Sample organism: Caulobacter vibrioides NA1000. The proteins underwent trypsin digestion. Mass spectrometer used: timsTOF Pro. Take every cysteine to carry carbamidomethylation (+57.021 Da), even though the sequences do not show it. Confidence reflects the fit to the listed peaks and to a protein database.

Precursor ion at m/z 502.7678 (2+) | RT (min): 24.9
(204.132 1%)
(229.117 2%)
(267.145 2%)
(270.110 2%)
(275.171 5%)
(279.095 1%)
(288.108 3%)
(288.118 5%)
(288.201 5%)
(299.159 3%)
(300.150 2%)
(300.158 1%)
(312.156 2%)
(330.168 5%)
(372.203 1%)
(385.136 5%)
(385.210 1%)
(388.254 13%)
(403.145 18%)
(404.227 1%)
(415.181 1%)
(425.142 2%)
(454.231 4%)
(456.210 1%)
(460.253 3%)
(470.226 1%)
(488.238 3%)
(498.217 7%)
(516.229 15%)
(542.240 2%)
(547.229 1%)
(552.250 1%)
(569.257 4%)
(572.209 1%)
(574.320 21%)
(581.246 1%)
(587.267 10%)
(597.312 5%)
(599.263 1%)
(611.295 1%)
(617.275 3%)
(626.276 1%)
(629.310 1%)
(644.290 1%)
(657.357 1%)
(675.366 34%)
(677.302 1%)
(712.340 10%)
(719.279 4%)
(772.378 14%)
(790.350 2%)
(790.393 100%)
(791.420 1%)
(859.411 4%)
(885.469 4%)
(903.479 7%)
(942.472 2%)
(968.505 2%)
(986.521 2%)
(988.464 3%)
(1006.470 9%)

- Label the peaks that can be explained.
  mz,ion
204.13,y(2) +GK
275.17,y(3) +A
388.25,y(4) +L
574.32,y(6) +AD
675.37,y(7) +T
790.39,y(8) +D
903.48,y(9) +L
330.17,b(3) +TLD
617.28,b(6) +TAD
657.36,y(7)-H2O
772.38,y(8)-H2O
885.47,y(9)-H2O
312.16,b(3)-H2O
599.26,b(6)-H2O
229.12,int(LD)
270.11,int(DTA-H2O)
288.12,int(DTA)
403.15,int(DTAD)

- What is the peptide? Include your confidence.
  TLDTADLAGK (prob. 99%)
Apparently also in the isolation window: FFDHGDLR (2+), giving y(2) 288.20, y(4) 460.25, b(4) 547.23, y(5) 597.31, y(6) 712.34, b(6) 719.28